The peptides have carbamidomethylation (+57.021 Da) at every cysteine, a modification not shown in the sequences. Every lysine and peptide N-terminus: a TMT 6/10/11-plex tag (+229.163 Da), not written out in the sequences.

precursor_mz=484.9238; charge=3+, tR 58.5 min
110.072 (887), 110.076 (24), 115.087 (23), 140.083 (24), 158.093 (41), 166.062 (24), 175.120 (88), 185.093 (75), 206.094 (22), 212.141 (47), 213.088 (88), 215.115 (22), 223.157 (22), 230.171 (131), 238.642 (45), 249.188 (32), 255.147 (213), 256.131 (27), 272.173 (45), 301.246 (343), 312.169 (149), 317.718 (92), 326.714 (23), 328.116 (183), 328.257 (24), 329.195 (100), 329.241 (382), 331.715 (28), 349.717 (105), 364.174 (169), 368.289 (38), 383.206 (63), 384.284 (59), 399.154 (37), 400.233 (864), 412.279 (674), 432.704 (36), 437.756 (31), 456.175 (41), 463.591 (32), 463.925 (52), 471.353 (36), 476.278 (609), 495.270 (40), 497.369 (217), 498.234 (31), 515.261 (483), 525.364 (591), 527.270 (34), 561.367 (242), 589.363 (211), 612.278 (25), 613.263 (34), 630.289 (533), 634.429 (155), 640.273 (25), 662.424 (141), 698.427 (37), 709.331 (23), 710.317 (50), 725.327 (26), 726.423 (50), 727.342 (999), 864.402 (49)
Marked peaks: 175.12 is y1 +R | 272.17 is y2 +P | 329.20 is y3 +G | 400.23 is y4 +A | 515.26 is y5 +D | 630.29 is y6 +D | 727.34 is y7 +P | 364.17 is y7^2+ | 864.40 is y8 +H | 432.70 is y8^2+ | 329.24 is b1 +V | 476.28 is b2 +M(ox) | 589.36 is b3 +I | 726.42 is b4 +H | 527.27 is b7^2+ +PDD | 158.09 is y1-17 | 255.15 is y2-17 | 312.17 is y3-17 | 383.21 is y4-17 | 498.23 is y5-17 | 612.28 is y6-18 | 613.26 is y6-17 | 709.33 is y7-18 | 710.32 is y7-17 | 412.28 is b2-64 | 525.36 is b3-64 | 662.42 is b4-64 | 301.25 is a1 | 561.37 is a3 | 698.43 is a4 | 463.59 is p-64^3+ | 185.09 is internal-PD-28 | 213.09 is internal-PD | 328.12 is internal-PDD | 399.15 is internal-PDDA | 456.18 is internal-PDDAG | 110.07 is immonium H | 230.17 is tag ion | 463.93 is p-64^3+ iso1
Leading candidate: VM(ox)IHPDDAGPR
How sure: 99%
Alternative assignments: none close
PTMs: oxidation on M2; Error: +7.0 ppm; Explained intensity: 88%; Protein: Molybdopterin oxidoreductase (Dhaf_3471, B8FQ28); Organism: Desulfitobacterium hafniense; Specificity: one end was not made by the enzyme; Stretches of unproven order: none

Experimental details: Sample from Desulfitobacterium hafniense DCB-2. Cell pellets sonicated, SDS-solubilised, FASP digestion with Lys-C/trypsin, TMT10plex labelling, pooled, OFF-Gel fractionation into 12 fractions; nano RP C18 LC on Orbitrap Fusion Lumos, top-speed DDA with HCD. Sample details: strain: DCB-2; material: cells; extract: OFF-Gel peptide fraction; fraction: 04. The protease used was trypsin. Mass spectrometer Orbitrap Fusion Lumos, fragmentation HCD.